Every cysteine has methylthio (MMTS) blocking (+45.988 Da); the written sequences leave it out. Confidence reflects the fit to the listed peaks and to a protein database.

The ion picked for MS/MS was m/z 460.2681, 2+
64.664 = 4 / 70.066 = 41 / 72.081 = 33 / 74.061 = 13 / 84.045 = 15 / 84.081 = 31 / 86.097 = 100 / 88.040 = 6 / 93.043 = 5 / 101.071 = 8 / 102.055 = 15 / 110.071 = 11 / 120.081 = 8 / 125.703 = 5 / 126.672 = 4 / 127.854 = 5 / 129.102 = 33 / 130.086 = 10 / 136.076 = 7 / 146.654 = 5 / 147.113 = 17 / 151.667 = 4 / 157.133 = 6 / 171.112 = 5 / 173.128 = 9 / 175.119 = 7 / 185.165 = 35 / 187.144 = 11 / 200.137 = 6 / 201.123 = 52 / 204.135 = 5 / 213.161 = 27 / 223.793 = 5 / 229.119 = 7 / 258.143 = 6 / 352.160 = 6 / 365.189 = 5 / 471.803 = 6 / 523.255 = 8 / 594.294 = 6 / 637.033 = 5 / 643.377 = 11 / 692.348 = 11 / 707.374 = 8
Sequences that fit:
1. VLIASAAM(+15.99)K [99%]
Elemental formula: C40H74N10O12S | Share of listed intensity explained: 52% | Cleavages seen: 5 of 8 | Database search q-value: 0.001 | Species: Diaphorina citri | Observed mass: 918.522 Da | Order taken from the database: V1-L2, S5-A6, A7-M8
Peak identities: 72.081: imm V | 84.081: imm K-NH3 | 86.097: imm L/I | 129.102: y1-H2O | 130.086: y1-NH3 | 147.113: y1 | 185.165: a2 | 213.161: b2 | 365.189: y3 | 523.255: y5 | 594.294: y6 | 643.377: y7-CH4SO | 707.374: y7

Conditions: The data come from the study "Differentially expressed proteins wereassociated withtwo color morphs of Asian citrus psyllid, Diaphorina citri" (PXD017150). The analysed material came from Diaphorina citri. The digestion used trypsin. Data acquired on Q Exactive.